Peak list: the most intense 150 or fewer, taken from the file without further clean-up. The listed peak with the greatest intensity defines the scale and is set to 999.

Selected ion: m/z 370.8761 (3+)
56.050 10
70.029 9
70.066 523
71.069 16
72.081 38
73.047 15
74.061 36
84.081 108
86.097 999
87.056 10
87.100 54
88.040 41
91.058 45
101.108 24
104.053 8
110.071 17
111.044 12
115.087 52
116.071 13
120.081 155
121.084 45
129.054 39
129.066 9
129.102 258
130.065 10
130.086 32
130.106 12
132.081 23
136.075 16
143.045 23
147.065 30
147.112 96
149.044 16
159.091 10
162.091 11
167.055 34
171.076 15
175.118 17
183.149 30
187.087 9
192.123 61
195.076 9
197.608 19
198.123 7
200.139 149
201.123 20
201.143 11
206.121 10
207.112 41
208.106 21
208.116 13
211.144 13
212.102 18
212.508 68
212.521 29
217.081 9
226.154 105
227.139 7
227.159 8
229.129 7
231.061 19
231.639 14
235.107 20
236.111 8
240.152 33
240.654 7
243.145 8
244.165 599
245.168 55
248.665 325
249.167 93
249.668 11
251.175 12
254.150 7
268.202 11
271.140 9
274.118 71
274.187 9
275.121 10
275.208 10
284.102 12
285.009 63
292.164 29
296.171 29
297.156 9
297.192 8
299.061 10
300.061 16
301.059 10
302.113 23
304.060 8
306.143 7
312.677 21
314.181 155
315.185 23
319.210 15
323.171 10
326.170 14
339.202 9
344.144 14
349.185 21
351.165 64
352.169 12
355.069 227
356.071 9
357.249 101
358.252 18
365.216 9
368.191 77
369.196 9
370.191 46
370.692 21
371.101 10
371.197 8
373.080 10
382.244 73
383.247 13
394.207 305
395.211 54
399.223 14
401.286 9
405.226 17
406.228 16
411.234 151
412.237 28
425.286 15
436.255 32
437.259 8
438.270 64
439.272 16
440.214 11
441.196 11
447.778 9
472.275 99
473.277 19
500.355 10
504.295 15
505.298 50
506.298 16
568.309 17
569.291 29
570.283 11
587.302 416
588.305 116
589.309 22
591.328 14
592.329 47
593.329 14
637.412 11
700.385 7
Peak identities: 70.066 is imm. P, 71.069 is imm. P M+1, 74.061 is y(1)++, 84.081 is imm. K-NH3, 86.097 is imm. L/I, 87.056 is imm. N, 87.100 is imm. L/I M+1, 88.040 is imm. D, 101.108 is imm. K, 129.102 is y(1)-H2O, 130.086 is y(1)-NH3, 130.106 is y(1)-H2O M+1, 147.112 is y(1), 183.149 is internal-PL-CO, 197.608 is b(4)-NH3++, 200.139 is b(2), 201.143 is b(2) M+1, 206.121 is b(4)++, 211.144 is internal-PL, 212.102 is internal-NP, 226.154 is y(2)-H2O, 227.139 is y(2)-NH3, 227.159 is y(2)-H2O M+1, 231.061 is internal-DD, 243.145 is internal-KN, 244.165 is y(2), 245.168 is y(2) M+1, 254.150 is b(5)-NH3++, 296.171 is b(3)-H2O, 297.156 is b(3)-NH3, 314.181 is b(3), 315.185 is b(3) M+1, 326.170 is internal-PLD, 344.144 is internal-LDD, 357.249 is y(3), 358.252 is y(3) M+1, 394.207 is b(4)-NH3, 395.211 is b(4)-NH3 M+1, 399.223 is y(7)++, 411.234 is b(4), 412.237 is b(4) M+1, 440.214 is internal-NPLD, 441.196 is internal-PLDD, 472.275 is y(4), 473.277 is y(4) M+1, 569.291 is y(5)-H2O, 587.302 is y(5), 588.305 is y(5) M+1, 589.309 is y(5) M+2, 700.385 is y(6)
Hits:
1. AKNPLDDLPK - 99%
Calculated mass: 1109.6081 Da
Mass error: -1.4 ppm
Backbone bonds with an ion: 8 of 9
Protein match: Elongation factor 1-gamma (CNAG_00417, J9VLI9)
Protein positions: 260-269
Protein's organism: Cryptococcus neoformans
Measured neutral mass: 1109.606 Da

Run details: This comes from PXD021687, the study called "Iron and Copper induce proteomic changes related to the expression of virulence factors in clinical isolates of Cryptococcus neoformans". Organism: Cryptococcus neoformans VNI. Digest: trypsin. Run on Q Exactive HF.